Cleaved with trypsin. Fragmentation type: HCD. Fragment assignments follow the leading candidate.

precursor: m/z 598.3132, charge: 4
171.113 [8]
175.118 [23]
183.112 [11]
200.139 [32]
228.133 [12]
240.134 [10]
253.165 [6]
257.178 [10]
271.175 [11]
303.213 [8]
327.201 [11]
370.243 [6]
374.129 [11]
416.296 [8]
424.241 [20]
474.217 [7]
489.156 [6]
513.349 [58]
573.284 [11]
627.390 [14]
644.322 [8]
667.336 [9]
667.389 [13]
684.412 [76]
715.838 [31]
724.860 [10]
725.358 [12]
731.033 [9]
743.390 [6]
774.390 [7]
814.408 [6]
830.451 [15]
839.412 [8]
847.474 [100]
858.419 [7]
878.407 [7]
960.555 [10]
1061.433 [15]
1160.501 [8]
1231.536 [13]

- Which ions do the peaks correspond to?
  175.118: y1
303.213: y2
416.296: y3
513.349: y4
257.178: y4++
627.390: y5
684.412: y6
847.474: y7
424.241: y7++
960.555: y8
724.860: y13++
774.390: y14++
731.033: y20+++
200.139: b2
271.175: b3
370.243: b4
715.838: b14++
667.389: y6-NH3
830.451: y7-NH3
183.112: b2-NH3
253.165: b3-H2O
171.113: internal AV
374.129: internal DSGN
474.217: internal SEKE
725.358: y13++ iso1

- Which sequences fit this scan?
  AKAVSEKEVDSGNDIYGNPIKR
Confidence in the match: 99%

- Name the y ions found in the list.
  y1, y2, y3, y4, y5, y6, y7, y8, y13, y14 and y20.

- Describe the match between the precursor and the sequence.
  0.0 ppm, based on a calculated m/z of 598.3132.

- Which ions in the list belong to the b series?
  b2, b3, b4 and b14.